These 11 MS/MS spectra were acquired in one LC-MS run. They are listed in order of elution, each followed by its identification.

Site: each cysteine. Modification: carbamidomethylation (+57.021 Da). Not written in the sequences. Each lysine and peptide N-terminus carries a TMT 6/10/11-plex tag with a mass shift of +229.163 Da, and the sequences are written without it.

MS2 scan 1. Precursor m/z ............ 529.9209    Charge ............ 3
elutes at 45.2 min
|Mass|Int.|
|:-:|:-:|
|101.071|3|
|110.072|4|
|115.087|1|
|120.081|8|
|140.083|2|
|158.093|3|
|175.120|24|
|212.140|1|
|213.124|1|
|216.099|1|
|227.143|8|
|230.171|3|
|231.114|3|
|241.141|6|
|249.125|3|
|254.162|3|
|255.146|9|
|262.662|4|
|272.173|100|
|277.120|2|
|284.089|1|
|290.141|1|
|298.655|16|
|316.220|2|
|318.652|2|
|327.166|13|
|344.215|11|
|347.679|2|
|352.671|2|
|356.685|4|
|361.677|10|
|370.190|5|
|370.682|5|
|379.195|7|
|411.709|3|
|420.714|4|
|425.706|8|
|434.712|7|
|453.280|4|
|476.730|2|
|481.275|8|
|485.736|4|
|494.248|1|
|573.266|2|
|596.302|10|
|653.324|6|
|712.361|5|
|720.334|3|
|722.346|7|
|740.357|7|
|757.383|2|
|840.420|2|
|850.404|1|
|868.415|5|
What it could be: {"NHDGSQFEGDPR": 0.99}
Chemical formula: C63[13C]4H99N20[15N]O24; Protein's organism: Desulfitobacterium hafniense
Identified fragments: 101.071 imm Q; 110.072 imm H; 120.081 imm F; 158.093 y1-NH3; 175.120 y1; 216.099 internal SQ; 230.171 tag ion; 241.141 b2²⁺; 249.125 internal FE-CO; 254.162 y2-H2O; 255.146 y2-NH3; 272.173 y2; 277.120 internal FE; 290.141 b3-NH3²⁺; 298.655 b3²⁺; 316.220 a1; 318.652 b4-NH3²⁺; 327.166 b4²⁺; 344.215 b1; 361.677 b5-H2O²⁺; 370.682 b5²⁺; 425.706 b6-H2O²⁺; 434.712 b6²⁺; 453.280 a2; 481.275 b2; 573.266 y5; 596.302 b3; 653.324 b4; 712.361 a5; 720.334 y6; 722.346 b5-H2O; 740.357 b5; 840.420 a6; 850.404 b6-H2O; 868.415 b6

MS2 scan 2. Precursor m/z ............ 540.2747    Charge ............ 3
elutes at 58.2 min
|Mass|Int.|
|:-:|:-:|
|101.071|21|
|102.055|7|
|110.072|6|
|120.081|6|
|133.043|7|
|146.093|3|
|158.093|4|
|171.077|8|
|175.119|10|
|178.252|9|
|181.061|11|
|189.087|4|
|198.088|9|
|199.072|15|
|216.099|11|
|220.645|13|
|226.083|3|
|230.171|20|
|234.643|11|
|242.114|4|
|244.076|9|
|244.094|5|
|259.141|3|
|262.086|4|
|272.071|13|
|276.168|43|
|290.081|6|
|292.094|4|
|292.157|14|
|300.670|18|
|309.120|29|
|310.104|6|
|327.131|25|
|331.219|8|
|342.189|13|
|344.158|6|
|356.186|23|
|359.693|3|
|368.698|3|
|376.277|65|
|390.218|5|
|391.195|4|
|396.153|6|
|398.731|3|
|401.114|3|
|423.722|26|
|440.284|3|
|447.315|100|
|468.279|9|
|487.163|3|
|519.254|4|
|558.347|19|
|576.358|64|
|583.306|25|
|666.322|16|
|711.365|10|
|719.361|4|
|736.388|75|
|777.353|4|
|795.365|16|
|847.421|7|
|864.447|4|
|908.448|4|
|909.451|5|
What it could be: {"THDQIEFQDTR": 0.99}
Chemical formula: C66[13C]4H108N19[15N]O24; Protein's organism: Desulfitobacterium hafniense
Identified fragments: 101.071 imm Q; 102.055 imm E; 110.072 imm H; 120.081 imm F; 158.093 y1-NH3; 175.119 y1; 230.171 tag ion; 234.643 b2²⁺; 259.141 y2-NH3; 276.168 y2; 292.157 b3²⁺; 331.219 b1; 356.186 b4²⁺; 391.195 y3; 440.284 a2; 468.279 b2; 519.254 y4; 583.306 b3; 666.322 y5; 711.365 b4; 777.353 y6-H2O; 795.365 y6; 908.448 y7

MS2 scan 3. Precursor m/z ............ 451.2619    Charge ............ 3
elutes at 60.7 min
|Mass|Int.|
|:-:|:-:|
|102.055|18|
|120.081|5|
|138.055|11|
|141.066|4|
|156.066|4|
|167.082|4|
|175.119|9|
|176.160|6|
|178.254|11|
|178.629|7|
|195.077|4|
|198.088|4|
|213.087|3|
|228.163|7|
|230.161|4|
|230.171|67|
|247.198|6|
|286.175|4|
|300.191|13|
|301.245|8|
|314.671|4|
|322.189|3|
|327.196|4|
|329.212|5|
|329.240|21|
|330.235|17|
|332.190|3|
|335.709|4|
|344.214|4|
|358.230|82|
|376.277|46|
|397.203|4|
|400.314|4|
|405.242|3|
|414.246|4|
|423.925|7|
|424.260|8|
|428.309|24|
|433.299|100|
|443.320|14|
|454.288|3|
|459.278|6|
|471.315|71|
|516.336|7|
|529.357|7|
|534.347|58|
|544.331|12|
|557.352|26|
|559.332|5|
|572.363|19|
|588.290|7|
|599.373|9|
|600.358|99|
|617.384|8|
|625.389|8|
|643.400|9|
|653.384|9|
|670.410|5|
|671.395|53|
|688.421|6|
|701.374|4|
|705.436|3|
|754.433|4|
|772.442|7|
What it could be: {"QLEAM(+15.99)TGK": 0.99}
Chemical formula: C52[13C]8H104N12[15N]2O18S; Protein's organism: Desulfitobacterium hafniense
Identified fragments: 102.055 imm E; 230.171 tag ion; 330.235 a1; 332.190 y4-H2O²⁺; 358.230 b1; 376.277 y1; 433.299 y2; 443.320 a2; 454.288 b2-NH3; 471.315 b2; 516.336 y3-H2O; 534.347 y3; 572.363 a3; 600.358 b3; 617.384 y4-CH4SO; 643.400 a4; 653.384 b4-H2O; 671.395 b4; 688.421 y5-CH4SO; 754.433 b5-CH4SO

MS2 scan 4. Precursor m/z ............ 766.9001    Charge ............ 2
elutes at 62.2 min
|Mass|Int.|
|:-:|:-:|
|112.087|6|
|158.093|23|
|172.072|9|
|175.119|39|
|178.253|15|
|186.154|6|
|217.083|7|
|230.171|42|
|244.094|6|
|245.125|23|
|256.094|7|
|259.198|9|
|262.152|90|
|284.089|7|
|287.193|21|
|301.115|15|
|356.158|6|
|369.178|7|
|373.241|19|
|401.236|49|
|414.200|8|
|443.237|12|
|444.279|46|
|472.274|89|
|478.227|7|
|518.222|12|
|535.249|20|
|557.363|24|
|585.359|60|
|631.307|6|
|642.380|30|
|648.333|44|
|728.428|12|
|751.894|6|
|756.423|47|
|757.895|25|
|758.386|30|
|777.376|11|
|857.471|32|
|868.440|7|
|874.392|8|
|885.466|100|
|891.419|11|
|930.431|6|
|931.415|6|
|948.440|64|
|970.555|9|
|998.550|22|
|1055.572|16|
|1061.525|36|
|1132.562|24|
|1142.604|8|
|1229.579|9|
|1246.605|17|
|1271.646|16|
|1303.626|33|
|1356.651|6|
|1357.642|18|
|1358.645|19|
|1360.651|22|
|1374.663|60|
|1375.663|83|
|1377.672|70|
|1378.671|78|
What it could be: {"GNAIGNEIGSESR": 0.99}
Chemical formula: C59[13C]4H106N19[15N]O24; Protein's organism: Desulfitobacterium hafniense
Identified fragments: 112.087 imm R-NH3; 158.093 y1-NH3; 172.072 internal GN; 175.119 y1; 217.083 internal SE; 230.171 tag ion; 244.094 internal NE; 245.125 y2-NH3; 259.198 a1; 262.152 y2; 287.193 b1; 301.115 internal GNE; 373.241 a2; 401.236 b2; 414.200 internal IGNE; 444.279 a3; 472.274 b3; 478.227 y4; 518.222 y5-NH3; 535.249 y5; 557.363 a4; 585.359 b4; 631.307 y6-NH3; 642.380 b5; 648.333 y6; 728.428 a6; 756.423 b6; 757.895 p-H2O²⁺; 758.386 p-NH3²⁺; 777.376 y7; 857.471 a7; 868.440 b7-NH3; 874.392 y8-NH3; 885.466 b7; 891.419 y8; 930.431 y9-H2O; 931.415 y9-NH3; 948.440 y9; 970.555 a8; 998.550 b8; 1055.572 b9; 1061.525 y10; 1132.562 y11; 1142.604 b10; 1229.579 y12-NH3; 1246.605 y12; 1271.646 b11

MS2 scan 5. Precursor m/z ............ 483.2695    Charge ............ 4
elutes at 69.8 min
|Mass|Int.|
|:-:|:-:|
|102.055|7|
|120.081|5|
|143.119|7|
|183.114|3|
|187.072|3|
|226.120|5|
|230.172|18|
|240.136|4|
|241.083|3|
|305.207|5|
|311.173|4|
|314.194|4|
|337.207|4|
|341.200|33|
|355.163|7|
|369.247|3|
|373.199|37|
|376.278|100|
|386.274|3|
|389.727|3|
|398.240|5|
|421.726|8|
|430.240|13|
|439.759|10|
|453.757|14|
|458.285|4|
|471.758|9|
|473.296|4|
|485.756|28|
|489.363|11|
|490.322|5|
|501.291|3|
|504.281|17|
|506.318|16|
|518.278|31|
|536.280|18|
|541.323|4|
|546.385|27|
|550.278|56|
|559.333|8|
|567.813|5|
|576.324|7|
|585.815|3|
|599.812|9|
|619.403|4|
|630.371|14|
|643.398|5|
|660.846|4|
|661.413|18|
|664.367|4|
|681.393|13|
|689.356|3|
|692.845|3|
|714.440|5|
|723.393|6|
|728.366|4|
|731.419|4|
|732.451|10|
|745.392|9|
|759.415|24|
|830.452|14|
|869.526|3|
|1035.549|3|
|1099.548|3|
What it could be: {"RPM(+15.99)DPQEVADGLK": 0.99}
Chemical formula: C77[13C]8H142N20[15N]2O26S; Protein's organism: Desulfitobacterium hafniense
Identified fragments: 102.055 imm E; 187.072 internal AD; 226.120 internal PQ; 230.172 tag ion; 355.163 internal PQE; 373.199 b4²⁺; 376.278 y1; 386.274 b1; 421.726 b5²⁺; 485.756 b6²⁺; 489.363 y2; 546.385 y3; 550.278 b7²⁺; 599.812 b8²⁺; 643.398 y4-H2O; 661.413 y4; 681.393 b4-CH4SO; 692.845 b10²⁺; 714.440 y5-H2O; 728.366 b4-NH3; 732.451 y5; 745.392 b4; 1035.549 b7-CH4SO; 1099.548 b7

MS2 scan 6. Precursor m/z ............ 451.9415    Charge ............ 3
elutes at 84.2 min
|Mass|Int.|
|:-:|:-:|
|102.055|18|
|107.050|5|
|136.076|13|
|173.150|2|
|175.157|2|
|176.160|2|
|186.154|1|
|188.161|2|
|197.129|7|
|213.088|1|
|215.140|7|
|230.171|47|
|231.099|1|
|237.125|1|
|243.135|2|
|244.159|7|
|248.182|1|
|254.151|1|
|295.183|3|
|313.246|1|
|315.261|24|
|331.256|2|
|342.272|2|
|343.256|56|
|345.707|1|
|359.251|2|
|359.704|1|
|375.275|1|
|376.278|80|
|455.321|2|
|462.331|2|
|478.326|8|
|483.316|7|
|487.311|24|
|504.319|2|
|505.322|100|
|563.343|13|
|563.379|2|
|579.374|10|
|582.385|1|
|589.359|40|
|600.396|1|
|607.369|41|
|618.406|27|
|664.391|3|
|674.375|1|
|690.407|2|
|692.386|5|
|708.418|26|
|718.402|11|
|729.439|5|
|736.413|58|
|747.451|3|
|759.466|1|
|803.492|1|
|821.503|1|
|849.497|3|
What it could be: {"IYTELEK": 0.98}
Chemical formula: C57[13C]8H106N10[15N]2O18; Protein's organism: Desulfitobacterium hafniense
Identified fragments: 102.055 imm E; 136.076 imm Y; 213.088 internal TE-H2O; 215.140 internal EL-CO; 230.171 tag ion; 231.099 internal TE; 243.135 internal EL; 244.159 y2-H2O²⁺; 315.261 a1; 343.256 b1; 359.251 y1-NH3; 376.278 y1; 478.326 a2; 487.311 y2-H2O; 505.322 y2; 579.374 a3; 589.359 b3-H2O; 600.396 y3-H2O; 607.369 b3; 618.406 y3; 708.418 a4; 718.402 b4-H2O; 729.439 y4-H2O; 736.413 b4; 747.451 y4; 821.503 a5; 849.497 b5

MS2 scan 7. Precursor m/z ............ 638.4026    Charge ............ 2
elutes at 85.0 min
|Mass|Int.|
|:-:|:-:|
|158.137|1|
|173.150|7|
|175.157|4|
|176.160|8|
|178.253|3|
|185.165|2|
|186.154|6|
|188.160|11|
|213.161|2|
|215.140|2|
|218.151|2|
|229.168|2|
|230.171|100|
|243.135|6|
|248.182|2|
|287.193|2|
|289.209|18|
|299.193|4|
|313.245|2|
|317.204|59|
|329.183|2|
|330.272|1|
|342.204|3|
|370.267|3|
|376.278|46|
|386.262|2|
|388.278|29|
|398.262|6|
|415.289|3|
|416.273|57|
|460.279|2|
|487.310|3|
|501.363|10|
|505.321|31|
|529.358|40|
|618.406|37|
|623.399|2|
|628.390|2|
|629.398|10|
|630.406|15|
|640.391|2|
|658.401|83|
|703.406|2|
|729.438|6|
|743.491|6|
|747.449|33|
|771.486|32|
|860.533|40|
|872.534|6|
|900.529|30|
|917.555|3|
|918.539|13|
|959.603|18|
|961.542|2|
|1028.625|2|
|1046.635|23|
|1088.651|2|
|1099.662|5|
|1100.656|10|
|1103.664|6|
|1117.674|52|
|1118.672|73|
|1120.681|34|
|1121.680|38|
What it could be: {"SVLELEK": 0.99}
Chemical formula: C52[13C]8H104N10[15N]2O17; Protein's organism: Desulfitobacterium hafniense
Identified fragments: 185.165 internal VL-CO; 213.161 internal VL; 215.140 internal LE-CO; 230.171 tag ion; 243.135 internal LE; 289.209 a1; 317.204 b1; 342.204 internal VLE; 376.278 y1; 388.278 a2; 398.262 b2-H2O; 416.273 b2; 487.310 y2-H2O; 501.363 a3; 505.321 y2; 529.358 b3; 618.406 y3; 629.398 p-H2O²⁺; 630.406 a4; 640.391 b4-H2O; 658.401 b4; 729.438 y4-H2O; 743.491 a5; 747.449 y4; 771.486 b5; 860.533 y5; 872.534 a6; 900.529 b6; 959.603 y6

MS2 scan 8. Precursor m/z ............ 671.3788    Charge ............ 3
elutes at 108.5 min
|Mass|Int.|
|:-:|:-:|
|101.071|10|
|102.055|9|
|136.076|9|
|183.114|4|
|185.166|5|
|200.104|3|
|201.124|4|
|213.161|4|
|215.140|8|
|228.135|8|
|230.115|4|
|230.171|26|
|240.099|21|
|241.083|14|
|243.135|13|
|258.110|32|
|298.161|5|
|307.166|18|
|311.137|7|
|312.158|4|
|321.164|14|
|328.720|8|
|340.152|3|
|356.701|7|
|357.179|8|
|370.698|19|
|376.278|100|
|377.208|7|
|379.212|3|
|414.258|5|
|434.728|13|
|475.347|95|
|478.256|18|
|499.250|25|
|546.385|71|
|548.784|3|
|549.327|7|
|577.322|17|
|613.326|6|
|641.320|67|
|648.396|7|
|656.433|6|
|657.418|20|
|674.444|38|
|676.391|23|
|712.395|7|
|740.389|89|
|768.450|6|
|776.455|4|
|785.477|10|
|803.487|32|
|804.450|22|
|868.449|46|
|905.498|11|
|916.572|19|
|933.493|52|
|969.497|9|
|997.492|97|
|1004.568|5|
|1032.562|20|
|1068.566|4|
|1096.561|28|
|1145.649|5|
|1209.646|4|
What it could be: {"M(+15.99)TYVQEVLEQAVK": 0.99}
Chemical formula: C84[13C]8H152N18[15N]2O27S; Protein's organism: Desulfitobacterium hafniense
Identified fragments: 101.071 imm Q; 102.055 imm E; 136.076 imm Y; 185.166 internal VL-CO; 200.104 internal QA; 213.161 internal VL; 215.140 internal LE-CO; 228.135 internal VQ; 230.115 internal QE-CO; 230.171 tag ion; 240.099 internal QE-H2O; 243.135 internal LE; 258.110 internal QE; 357.179 internal VQE; 376.278 y1; 377.208 b1; 414.258 b2-CH4SO; 475.347 y2; 478.256 b2; 546.385 y3; 577.322 b3-CH4SO; 613.326 a3; 641.320 b3; 656.433 y4-H2O; 657.418 y4-NH3; 674.444 y4; 676.391 b4-CH4SO; 712.395 a4; 740.389 b4; 785.477 y5-H2O; 803.487 y5; 804.450 b5-CH4SO; 868.449 b5; 916.572 y6; 933.493 b6-CH4SO; 969.497 a6; 997.492 b6; 1032.562 b7-CH4SO; 1068.566 a7; 1096.561 b7; 1145.649 b8-CH4SO; 1209.646 b8

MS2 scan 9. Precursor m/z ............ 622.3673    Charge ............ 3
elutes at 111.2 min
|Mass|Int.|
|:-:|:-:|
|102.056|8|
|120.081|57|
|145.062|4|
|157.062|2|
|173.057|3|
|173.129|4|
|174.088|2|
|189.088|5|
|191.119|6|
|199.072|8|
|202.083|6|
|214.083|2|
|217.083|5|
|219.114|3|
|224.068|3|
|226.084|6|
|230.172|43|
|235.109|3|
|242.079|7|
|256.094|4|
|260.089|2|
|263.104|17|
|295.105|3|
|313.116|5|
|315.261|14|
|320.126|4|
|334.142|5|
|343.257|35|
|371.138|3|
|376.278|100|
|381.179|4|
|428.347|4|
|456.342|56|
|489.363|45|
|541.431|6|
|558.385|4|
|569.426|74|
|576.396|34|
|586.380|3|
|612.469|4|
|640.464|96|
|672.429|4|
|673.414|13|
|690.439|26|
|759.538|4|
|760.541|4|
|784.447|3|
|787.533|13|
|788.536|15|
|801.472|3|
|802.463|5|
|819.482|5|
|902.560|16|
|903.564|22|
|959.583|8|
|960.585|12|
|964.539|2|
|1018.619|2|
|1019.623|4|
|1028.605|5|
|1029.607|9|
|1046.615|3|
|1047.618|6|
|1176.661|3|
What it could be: {"ILLAFDGSENSLK": 0.99}
Chemical formula: C79[13C]8H143N17[15N]2O25; Protein's organism: Desulfitobacterium hafniense
Identified fragments: 102.056 imm E; 120.081 imm F; 145.062 internal GS; 173.057 internal DG; 174.088 internal NS-CO; 189.088 internal SE-CO; 191.119 internal AF-CO; 199.072 internal SE-H2O; 202.083 internal NS; 217.083 internal SE; 219.114 internal AF; 230.172 tag ion; 235.109 internal FD-CO; 242.079 internal DGS-H2O; 260.089 internal DGS; 263.104 internal FD; 315.261 a1; 320.126 internal FDG; 334.142 internal AFD; 343.257 b1; 376.278 y1; 428.347 a2; 456.342 b2; 489.363 y2; 541.431 a3; 558.385 y3-H2O; 569.426 b3; 576.396 y3; 612.469 a4; 640.464 b4; 672.429 y4-H2O; 673.414 y4-NH3; 690.439 y4; 759.538 a5; 787.533 b5; 801.472 y5-H2O; 802.463 y5-NH3; 819.482 y5; 902.560 b6; 959.583 b7; 1018.619 a8; 1028.605 b8-H2O; 1046.615 b8

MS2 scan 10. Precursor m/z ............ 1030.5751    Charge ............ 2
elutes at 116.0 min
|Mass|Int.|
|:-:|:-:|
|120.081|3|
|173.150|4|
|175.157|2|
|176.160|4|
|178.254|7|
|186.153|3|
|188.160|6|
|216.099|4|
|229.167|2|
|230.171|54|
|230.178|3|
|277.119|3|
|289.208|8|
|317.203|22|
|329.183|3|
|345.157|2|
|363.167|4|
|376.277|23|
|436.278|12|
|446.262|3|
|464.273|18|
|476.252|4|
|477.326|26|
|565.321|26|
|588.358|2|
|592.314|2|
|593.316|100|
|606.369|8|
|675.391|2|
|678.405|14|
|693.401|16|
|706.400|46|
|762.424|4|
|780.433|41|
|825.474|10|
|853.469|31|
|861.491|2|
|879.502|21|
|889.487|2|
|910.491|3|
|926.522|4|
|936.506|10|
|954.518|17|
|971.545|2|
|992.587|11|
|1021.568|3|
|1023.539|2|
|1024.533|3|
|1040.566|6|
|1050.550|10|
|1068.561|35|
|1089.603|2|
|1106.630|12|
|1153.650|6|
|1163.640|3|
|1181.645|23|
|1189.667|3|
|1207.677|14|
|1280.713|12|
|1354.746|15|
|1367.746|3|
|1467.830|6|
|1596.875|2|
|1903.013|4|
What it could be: {"SFEIFTNLVSSETK": 0.99}
Chemical formula: C88[13C]8H152N18[15N]2O29; Protein's organism: Desulfitobacterium hafniense
Identified fragments: 120.081 imm F; 216.099 internal TN; 230.171 tag ion; 277.119 internal FE; 289.208 a1; 317.203 b1; 329.183 internal TNL; 345.157 internal FTN-H2O; 363.167 internal FTN; 376.277 y1; 436.278 a2; 446.262 b2-H2O; 464.273 b2; 476.252 internal IFTN; 477.326 y2; 565.321 a3; 588.358 y3-H2O; 593.316 b3; 606.369 y3; 675.391 y4-H2O; 678.405 a4; 693.401 y4; 706.400 b4; 762.424 y5-H2O; 780.433 y5; 825.474 a5; 853.469 b5; 861.491 y6-H2O; 879.502 y6; 926.522 a6; 936.506 b6-H2O; 954.518 b6; 992.587 y7; 1021.568 p-H2O²⁺; 1040.566 a7; 1050.550 b7-H2O; 1068.561 b7; 1089.603 y8-NH3; 1106.630 y8; 1153.650 a8; 1163.640 b8-H2O; 1181.645 b8; 1189.667 y9-H2O; 1207.677 y9; 1280.713 b9; 1354.746 y10; 1367.746 b10; 1467.830 y11; 1596.875 y12

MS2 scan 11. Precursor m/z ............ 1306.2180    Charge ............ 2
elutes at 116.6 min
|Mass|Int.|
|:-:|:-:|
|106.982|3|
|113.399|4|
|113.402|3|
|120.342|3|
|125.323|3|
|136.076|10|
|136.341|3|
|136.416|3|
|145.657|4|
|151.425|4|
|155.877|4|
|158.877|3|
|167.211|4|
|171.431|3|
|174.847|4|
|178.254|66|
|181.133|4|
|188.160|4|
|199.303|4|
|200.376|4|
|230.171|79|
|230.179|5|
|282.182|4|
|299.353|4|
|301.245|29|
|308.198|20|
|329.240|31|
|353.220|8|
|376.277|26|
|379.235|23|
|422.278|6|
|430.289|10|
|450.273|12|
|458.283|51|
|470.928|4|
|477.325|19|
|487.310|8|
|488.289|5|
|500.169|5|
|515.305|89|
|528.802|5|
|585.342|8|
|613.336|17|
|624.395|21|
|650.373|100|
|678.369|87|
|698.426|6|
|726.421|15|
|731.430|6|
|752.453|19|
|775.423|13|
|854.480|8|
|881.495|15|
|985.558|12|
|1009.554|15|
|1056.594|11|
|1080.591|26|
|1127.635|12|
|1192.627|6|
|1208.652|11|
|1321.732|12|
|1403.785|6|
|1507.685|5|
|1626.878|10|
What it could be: {"VEGYPPIAAYLQAQEQFTK": 0.99}
Chemical formula: C116[13C]8H189N25[15N]2O34; Protein's organism: Desulfitobacterium hafniense
Identified fragments: 136.076 imm Y; 230.171 tag ion; 282.182 internal PIA; 301.245 a1; 308.198 internal PPI; 329.240 b1; 353.220 internal PIAA; 376.277 y1; 379.235 internal PPIA; 430.289 a2; 450.273 internal PPIAA; 458.283 b2; 477.325 y2; 487.310 a3; 515.305 b3; 613.336 internal PPIAAY; 624.395 y3; 650.373 a4; 678.369 b4; 752.453 y4; 775.423 b5; 881.495 y5; 985.558 b7; 1009.554 y6; 1056.594 b8; 1080.591 y7; 1127.635 b9; 1208.652 y8; 1321.732 y9; 1403.785 b11; 1626.878 y12

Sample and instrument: This one is from Desulfitobacterium hafniense DCB-2. Experimental condition: strain: DCB-2; material: cells; extract: OFF-Gel peptide fraction; fraction: 02. Protease used: trypsin. Instrument and fragmentation method: Orbitrap Fusion Lumos, HCD.